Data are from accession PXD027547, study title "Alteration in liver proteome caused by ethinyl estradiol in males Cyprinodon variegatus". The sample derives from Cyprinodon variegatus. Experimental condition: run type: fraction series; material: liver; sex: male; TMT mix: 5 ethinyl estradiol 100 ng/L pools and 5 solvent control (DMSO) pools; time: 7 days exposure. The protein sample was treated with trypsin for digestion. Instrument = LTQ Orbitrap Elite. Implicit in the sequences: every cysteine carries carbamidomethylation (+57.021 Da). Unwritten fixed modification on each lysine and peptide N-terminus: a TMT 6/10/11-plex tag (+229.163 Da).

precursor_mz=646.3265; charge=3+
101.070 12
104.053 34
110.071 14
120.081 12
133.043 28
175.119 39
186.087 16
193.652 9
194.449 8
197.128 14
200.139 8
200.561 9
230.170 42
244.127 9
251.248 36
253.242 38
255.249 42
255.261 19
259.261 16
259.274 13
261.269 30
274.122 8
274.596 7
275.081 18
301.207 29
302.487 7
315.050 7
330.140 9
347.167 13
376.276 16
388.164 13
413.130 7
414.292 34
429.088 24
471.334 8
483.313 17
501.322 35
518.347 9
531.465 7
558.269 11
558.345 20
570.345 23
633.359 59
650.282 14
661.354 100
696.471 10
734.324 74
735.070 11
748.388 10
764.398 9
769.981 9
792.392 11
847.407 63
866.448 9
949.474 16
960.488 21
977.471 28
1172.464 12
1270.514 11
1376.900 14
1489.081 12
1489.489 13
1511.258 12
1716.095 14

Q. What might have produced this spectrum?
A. AISCMGQIICNLGDR
Chance of being right: 99%
Alternative assignments: none in contention

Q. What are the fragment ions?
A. 175.119: y1; 347.167: y3; 734.324: y6; 847.407: y7; 960.488: y8; 301.207: b1; 414.292: b2; 501.322: b3; 661.354: b4; 792.392: b5; 977.471: b7; 330.140: y3-17; 483.313: b3-18; 633.359: a4; 764.398: a5; 949.474: a7; 388.164: internal ICN; 101.070: immonium Q; 104.053: immonium M; 133.043: immonium C(cam); 230.170: cleaved tag

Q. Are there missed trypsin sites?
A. No.